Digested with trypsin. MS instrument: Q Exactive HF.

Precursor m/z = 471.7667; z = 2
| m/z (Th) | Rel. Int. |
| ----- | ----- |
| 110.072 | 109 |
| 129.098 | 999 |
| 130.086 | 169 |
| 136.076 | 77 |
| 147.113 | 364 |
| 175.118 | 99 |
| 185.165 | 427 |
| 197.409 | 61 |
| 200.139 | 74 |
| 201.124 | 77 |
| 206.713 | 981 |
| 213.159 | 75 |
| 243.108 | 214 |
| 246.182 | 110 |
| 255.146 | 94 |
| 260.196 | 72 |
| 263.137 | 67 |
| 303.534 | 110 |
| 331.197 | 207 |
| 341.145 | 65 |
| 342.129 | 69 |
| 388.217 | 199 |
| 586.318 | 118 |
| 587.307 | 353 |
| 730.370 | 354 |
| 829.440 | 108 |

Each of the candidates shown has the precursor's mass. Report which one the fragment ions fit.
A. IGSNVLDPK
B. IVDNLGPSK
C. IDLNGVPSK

Selected: B, IVDNLGPSK.

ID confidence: 99%
Peak annotations:
130.086: y1-NH3+
147.113: y1+
185.165: a2+
213.159: b2+
331.197: y3+
388.217: y4+
730.370: y7+
829.440: y8+